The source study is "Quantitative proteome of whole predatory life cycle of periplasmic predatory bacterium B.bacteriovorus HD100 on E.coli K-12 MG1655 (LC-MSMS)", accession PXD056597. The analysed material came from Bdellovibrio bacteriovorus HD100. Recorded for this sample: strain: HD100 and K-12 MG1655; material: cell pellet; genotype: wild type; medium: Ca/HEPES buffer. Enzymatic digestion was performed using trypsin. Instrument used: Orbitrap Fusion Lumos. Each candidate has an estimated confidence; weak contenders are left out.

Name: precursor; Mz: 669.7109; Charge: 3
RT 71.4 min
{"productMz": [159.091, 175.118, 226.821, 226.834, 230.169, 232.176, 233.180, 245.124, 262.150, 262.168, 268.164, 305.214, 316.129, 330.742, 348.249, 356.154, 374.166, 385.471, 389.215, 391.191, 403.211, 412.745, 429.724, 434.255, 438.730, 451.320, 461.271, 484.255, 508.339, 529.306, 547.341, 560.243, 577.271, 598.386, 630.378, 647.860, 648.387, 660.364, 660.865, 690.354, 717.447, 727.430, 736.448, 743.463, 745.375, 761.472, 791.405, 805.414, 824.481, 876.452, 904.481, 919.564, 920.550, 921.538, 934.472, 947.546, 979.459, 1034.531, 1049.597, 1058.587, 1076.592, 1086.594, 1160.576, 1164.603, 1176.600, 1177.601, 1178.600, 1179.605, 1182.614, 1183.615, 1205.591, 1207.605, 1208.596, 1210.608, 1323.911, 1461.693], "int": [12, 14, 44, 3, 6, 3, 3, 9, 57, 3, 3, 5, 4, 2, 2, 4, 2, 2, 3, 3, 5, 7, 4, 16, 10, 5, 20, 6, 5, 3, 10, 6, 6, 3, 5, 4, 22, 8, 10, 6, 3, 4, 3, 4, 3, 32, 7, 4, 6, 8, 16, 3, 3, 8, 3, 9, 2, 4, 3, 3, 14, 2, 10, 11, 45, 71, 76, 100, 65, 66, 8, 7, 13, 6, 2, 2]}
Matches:
* (tmtpro)-HSFEAPLPPEFK(tmtpro) (0.90)
PTMs: a TMTpro tag on the N-terminus and a TMTpro tag on K12
Formula: C83[13C]14H145N17[15N]4O24
Calculated mass: 2006.1122 Da
Explained intensity: 10%
Protein's organism: Bdellovibrio bacteriovorus
Peak assignments:
ion	m/z
y(1)	451.320
y(2)	598.386
y(3)	727.430
y(4)	824.481
y(4) 2+	412.745
y(5)	921.538
y(5) 2+	461.271
b(2)	529.306
b(4)	805.414
b(4) 2+	403.211
b(5)	876.452
b(5) 2+	438.730
b(7)	1086.594
b(5)-H2O 2+	429.724
a(7)	1058.587
tag ion	305.214
Likely interfering peptide: (tmtpro)-ELTLWESR, 2+, precursor 669.37. Ions: y(1) 175.118, y(2) 262.150, y(3) 391.191, b(2) 547.341, y(4) 577.271, b(3) 648.387, y(5) 690.354, b(4) 761.472, y(6) 791.405, y(7) 904.481, b(5) 947.546, b(6) 1076.592